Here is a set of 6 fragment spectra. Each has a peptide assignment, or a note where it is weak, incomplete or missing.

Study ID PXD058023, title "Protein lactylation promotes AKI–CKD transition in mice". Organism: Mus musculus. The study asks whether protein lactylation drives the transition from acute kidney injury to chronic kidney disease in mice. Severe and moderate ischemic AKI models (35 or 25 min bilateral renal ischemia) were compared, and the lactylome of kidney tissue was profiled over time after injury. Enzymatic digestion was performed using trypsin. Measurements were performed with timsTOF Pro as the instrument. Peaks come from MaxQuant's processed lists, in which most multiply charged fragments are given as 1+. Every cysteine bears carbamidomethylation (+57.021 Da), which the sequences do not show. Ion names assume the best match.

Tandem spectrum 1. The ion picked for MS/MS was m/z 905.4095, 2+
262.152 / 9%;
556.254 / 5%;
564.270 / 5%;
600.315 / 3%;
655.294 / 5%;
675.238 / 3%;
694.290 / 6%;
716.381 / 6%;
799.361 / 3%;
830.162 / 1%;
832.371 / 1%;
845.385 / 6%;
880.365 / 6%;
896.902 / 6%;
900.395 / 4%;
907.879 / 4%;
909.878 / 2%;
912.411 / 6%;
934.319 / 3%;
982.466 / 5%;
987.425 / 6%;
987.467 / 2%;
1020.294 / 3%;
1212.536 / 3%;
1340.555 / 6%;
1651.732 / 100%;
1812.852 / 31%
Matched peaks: 262.152 y2 +SR, 564.270 y5 +SQS, 1340.555 y13, 1651.732 y15 +PK[hydroxyisobutyryl], 900.395 b8, 987.425 b9 +S, 896.902 parent-NH3 2+
Top candidate: SAPK[hydroxyisobutyryl]EDDASASTSQSSR (0.40)

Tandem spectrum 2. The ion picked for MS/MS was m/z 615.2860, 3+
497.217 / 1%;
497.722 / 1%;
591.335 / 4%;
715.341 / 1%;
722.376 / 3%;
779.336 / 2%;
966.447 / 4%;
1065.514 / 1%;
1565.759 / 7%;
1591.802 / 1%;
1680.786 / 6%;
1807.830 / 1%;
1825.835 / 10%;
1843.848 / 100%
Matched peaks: 591.335 y4, 722.376 y5 +M, 966.447 y7 +DE, 1065.514 y8 +V, 1565.759 y12, 1680.786 y13 +D, 779.336 b6, 497.217 b8 2+ +VD, 1843.848 parent, 497.722 b8 2+ M+1
Top candidate: YDGKWEVDEMK[hydroxyisobutyryl]ETK (0.85)
Formula: C81H122N18O29S

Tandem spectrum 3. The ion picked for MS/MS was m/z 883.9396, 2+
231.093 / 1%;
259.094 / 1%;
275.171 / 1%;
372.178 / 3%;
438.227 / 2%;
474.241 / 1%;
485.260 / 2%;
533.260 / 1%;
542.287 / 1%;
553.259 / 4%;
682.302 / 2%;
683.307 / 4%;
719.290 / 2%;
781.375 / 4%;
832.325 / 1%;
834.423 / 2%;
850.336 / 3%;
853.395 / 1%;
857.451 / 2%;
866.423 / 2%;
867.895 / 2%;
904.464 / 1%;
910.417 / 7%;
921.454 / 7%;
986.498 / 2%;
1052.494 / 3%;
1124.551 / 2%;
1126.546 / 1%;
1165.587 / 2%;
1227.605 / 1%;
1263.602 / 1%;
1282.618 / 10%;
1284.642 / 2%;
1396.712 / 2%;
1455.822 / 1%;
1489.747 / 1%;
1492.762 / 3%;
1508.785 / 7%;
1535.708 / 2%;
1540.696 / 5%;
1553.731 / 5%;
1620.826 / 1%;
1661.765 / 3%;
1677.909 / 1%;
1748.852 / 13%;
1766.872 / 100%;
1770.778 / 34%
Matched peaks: 275.171 y2 +QK, 438.227 y3 +Y, 553.259 y4 +D, 682.302 y5 +E, 781.375 y6 +V, 910.417 y7 +E, 1124.551 y8 +K[hydroxyisobutyryl], 1282.618 y10 +GT, 1508.785 y12 +LL, 259.094 b2 +EE, 372.178 b3 +L, 485.260 b4 +L, 542.287 b5 +G, 857.451 b7 +TK[hydroxyisobutyryl], 986.498 b8 +E, 1620.826 y13-NH3, 231.093 a2, 1766.872 parent
Top candidate: EELLGTK[hydroxyisobutyryl]EVEDYQK (0.90)
Formula: C77H123N17O30

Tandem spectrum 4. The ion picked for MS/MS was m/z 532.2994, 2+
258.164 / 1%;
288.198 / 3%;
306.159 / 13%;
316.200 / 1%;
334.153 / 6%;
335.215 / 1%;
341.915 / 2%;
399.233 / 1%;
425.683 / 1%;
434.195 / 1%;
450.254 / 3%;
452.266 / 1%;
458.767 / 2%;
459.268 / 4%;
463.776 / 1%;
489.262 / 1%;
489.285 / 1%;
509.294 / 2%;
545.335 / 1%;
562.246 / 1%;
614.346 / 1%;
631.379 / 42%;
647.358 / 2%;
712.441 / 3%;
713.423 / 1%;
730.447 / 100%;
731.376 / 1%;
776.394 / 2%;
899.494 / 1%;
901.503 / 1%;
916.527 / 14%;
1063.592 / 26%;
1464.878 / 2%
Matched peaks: 631.379 y4, 730.447 y5 +V, 916.527 y6 +W, 458.767 y6 2+, 334.153 b2 +FW, 647.358 b4 +VK[hydroxyisobutyryl], 776.394 b5 +E, 399.233 y3-H2O, 614.346 y4-NH3, 712.441 y5-H2O, 713.423 y5-NH3, 899.494 y6-NH3, 450.254 y6-NH3 2+, 306.159 a2, 1063.592 parent
Top candidate: FWVK[hydroxyisobutyryl]ELR (0.90)
Formula: C52H78N12O12

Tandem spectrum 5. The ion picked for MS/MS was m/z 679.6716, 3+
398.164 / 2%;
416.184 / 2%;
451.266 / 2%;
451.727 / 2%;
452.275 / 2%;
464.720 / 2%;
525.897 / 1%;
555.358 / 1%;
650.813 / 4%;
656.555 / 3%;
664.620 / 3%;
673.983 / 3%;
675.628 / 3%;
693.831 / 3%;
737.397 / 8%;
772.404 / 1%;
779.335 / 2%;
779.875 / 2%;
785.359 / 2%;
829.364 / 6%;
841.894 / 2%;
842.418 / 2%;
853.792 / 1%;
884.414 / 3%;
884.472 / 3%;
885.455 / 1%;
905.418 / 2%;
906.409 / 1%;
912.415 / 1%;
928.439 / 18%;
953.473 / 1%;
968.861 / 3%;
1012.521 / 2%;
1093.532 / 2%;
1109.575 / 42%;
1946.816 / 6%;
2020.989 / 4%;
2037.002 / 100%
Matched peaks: 451.266 y3 +IYR, 737.397 y6 +SQA, 884.472 y7 +F, 1012.521 y8 +Q, 1109.575 y9 +P, 905.418 y15 2+, 829.364 b7, 928.439 b8 +V, 464.720 b8 2+, 650.813 b11 2+ +PQF, 785.359 b14-NH3 2+, 841.894 b15-NH3 2+, 2037.002 parent
Top candidate: VKDENDQVPQFSQAIYR (0.90)
Formula: C89H137N25O30

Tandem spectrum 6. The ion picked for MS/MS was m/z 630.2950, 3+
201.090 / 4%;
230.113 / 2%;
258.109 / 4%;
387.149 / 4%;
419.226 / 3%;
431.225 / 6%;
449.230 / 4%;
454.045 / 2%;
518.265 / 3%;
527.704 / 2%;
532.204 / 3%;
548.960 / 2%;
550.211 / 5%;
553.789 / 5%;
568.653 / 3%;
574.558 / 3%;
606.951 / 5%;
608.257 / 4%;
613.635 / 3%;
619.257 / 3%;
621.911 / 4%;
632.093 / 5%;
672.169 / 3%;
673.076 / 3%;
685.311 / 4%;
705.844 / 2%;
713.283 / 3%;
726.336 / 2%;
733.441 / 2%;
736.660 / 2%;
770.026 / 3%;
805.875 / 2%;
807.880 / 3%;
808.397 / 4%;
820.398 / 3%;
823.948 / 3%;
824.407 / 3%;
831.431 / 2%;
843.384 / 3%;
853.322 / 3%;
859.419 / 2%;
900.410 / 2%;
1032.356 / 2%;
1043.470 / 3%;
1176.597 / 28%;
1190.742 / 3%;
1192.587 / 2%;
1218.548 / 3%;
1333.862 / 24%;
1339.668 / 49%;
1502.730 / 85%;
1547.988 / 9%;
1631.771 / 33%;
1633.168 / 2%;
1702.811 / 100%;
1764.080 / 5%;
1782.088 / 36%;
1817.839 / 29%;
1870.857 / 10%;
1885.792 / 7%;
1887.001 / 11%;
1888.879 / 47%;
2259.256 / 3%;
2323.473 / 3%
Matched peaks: 449.230 y4, 1176.597 y10, 1339.668 y11 +Y, 1502.730 y12 +Y, 1631.771 y13 +E, 1702.811 y14 +A, 1817.839 y15 +D, 258.109 b3 +ADA, 387.149 b4 +E, 550.211 b5 +Y, 713.283 b6 +Y, 685.311 b11 2+, 431.225 y4-H2O, 807.880 y13-NH3 2+, 843.384 y14-NH3 2+, 900.410 y15-H2O 2+, 532.204 b5-H2O, 805.875 b14-H2O 2+, 230.113 a3, 1888.879 parent
Top candidate: ADAEYYAAHK[hydroxyisobutyryl]YATSNK (0.80)